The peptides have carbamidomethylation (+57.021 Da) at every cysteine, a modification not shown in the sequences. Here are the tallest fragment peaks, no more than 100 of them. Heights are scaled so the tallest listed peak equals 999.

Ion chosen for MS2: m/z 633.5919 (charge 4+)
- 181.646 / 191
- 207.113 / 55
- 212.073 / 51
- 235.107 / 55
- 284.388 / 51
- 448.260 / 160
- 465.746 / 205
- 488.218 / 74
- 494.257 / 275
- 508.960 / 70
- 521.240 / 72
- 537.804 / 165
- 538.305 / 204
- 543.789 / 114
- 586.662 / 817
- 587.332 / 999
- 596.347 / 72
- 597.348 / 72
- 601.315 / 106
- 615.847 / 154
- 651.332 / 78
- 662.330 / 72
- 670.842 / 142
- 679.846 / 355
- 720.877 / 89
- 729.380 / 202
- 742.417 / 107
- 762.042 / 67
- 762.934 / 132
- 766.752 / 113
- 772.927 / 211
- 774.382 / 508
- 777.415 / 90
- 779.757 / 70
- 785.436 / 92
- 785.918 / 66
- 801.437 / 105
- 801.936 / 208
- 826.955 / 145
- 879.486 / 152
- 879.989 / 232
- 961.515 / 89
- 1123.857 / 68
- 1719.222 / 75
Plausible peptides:
  YAPFNAIALLVGSQVGRPGVLTQC - highly likely
Formula: C114H183N31O32S
Explained intensity: 36%
Bonds covered: 10 of 23
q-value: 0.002
Specificity: one end was not made by the enzyme
Matched peaks: {"a_2": 207.11, "b_2": 235.11, "y_8++": 465.75, "y_9++": 494.26, "y_4": 521.24, "y_10++": 543.79, "y_12++": 651.33, "y_13-H2O++": 670.84, "y_13++": 679.85, "y_14++": 729.38, "y_7": 774.38, "y_15-NH3++": 777.42, "y_15++": 785.92, "b_17++": 879.49, "b_17++ iso1": 879.99, "b_9": 961.52}

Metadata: The origin of the sample is Salmonella enterica subsp. enterica serovar Typhimurium str. LT2. The sample: strain: LT2; treatment: DSSO cross-linker. The proteins had been digested by trypsin. Fragmentation: CID; instrument: Orbitrap Fusion Lumos.